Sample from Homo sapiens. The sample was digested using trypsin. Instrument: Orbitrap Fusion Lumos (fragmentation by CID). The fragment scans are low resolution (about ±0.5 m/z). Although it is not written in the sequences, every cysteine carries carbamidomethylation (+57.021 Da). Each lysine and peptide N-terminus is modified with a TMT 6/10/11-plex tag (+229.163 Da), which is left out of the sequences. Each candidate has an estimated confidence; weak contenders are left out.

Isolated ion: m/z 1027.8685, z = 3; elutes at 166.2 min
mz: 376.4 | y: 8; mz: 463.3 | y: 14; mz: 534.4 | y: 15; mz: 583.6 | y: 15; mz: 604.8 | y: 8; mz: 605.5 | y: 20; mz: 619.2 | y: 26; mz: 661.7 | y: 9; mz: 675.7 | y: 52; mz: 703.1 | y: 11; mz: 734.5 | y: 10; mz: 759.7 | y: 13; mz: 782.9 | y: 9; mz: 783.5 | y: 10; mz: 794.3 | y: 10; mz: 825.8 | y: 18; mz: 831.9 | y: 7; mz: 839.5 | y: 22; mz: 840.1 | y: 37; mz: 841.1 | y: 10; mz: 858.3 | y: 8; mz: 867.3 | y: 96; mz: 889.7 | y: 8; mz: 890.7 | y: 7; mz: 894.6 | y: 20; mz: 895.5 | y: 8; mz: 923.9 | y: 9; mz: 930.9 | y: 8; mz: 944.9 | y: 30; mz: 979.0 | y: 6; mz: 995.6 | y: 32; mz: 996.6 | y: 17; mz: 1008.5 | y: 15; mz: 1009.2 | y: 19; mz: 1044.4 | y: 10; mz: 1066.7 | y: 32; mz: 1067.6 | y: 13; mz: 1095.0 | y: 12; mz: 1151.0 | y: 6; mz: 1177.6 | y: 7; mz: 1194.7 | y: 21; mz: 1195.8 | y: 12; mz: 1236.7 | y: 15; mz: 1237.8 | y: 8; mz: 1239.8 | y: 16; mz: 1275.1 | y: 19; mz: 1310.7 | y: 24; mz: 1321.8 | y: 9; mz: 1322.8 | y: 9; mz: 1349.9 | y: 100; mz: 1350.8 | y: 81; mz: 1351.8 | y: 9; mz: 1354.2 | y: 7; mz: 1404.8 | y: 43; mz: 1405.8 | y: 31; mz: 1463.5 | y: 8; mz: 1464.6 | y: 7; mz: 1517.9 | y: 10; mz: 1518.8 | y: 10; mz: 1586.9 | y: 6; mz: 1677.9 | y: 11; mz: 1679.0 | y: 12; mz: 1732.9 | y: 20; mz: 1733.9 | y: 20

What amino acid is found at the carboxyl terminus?
Residue: lysine (K).

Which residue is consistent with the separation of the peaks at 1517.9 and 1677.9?
That is a gap of 160.0, so it matches cysteine (C) with carbamidomethylation (residue mass 160.0).

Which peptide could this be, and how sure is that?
{"LFREEFNALPACPIQATCEAASK": "very high"}

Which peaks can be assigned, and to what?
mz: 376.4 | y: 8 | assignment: y1; mz: 463.3 | y: 14 | assignment: y2; mz: 534.4 | y: 15 | assignment: y3; mz: 583.6 | y: 15 | assignment: b7++; mz: 604.8 | y: 8 | assignment: ?; mz: 605.5 | y: 20 | assignment: y4; mz: 619.2 | y: 26 | assignment: b8++; mz: 661.7 | y: 9 | assignment: ?; mz: 675.7 | y: 52 | assignment: b9++; mz: 703.1 | y: 11 | assignment: y11++; mz: 734.5 | y: 10 | assignment: y5; mz: 759.7 | y: 13 | assignment: b11++; mz: 782.9 | y: 9 | assignment: y12++; mz: 783.5 | y: 10 | assignment: ?; mz: 794.3 | y: 10 | assignment: ?; mz: 825.8 | y: 18 | assignment: ?; mz: 831.9 | y: 7 | assignment: ?; mz: 839.5 | y: 22 | assignment: b12++; mz: 840.1 | y: 37 | assignment: ?; mz: 841.1 | y: 10 | assignment: ?; mz: 858.3 | y: 8 | assignment: ?; mz: 867.3 | y: 96 | assignment: y14++; mz: 889.7 | y: 8 | assignment: ?; mz: 890.7 | y: 7 | assignment: ?; mz: 894.6 | y: 20 | assignment: y6; mz: 895.5 | y: 8 | assignment: y6 isotope; mz: 923.9 | y: 9 | assignment: y15++; mz: 930.9 | y: 8 | assignment: ?; mz: 944.9 | y: 30 | assignment: b14++; mz: 979.0 | y: 6 | assignment: ?; mz: 995.6 | y: 32 | assignment: y7; mz: 996.6 | y: 17 | assignment: y7 isotope; mz: 1008.5 | y: 15 | assignment: b15++; mz: 1009.2 | y: 19 | assignment: ?; mz: 1044.4 | y: 10 | assignment: b16++; mz: 1066.7 | y: 32 | assignment: y8; mz: 1067.6 | y: 13 | assignment: y8 isotope; mz: 1095.0 | y: 12 | assignment: b17++; mz: 1151.0 | y: 6 | assignment: ?; mz: 1177.6 | y: 7 | assignment: y9-NH3; mz: 1194.7 | y: 21 | assignment: y9; mz: 1195.8 | y: 12 | assignment: y9 isotope; mz: 1236.7 | y: 15 | assignment: b8; mz: 1237.8 | y: 8 | assignment: b8 isotope; mz: 1239.8 | y: 16 | assignment: ?; mz: 1275.1 | y: 19 | assignment: b20++; mz: 1310.7 | y: 24 | assignment: ?; mz: 1321.8 | y: 9 | assignment: a9; mz: 1322.8 | y: 9 | assignment: ?; mz: 1349.9 | y: 100 | assignment: b9; mz: 1350.8 | y: 81 | assignment: b9 isotope; mz: 1351.8 | y: 9 | assignment: ?; mz: 1354.2 | y: 7 | assignment: ?; mz: 1404.8 | y: 43 | assignment: y11; mz: 1405.8 | y: 31 | assignment: y11 isotope; mz: 1463.5 | y: 8 | assignment: ?; mz: 1464.6 | y: 7 | assignment: ?; mz: 1517.9 | y: 10 | assignment: b11; mz: 1518.8 | y: 10 | assignment: b11 isotope; mz: 1586.9 | y: 6 | assignment: ?; mz: 1677.9 | y: 11 | assignment: b12; mz: 1679.0 | y: 12 | assignment: b12 isotope; mz: 1732.9 | y: 20 | assignment: y14; mz: 1733.9 | y: 20 | assignment: y14 isotope

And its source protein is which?
Receptor-type tyrosine-protein phosphatase alpha (PTPRA, P18433), residues 240 to 262.

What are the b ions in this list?
b7, b8, b9, b11, b12, b14, b15, b16, b17 and b20.

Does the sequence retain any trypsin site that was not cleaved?
Uncut after R3; total 1.

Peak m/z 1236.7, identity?
m/z 1236.7 corresponds to b8, i.e. the first 8 residues (LFREEFNA), charge 1+.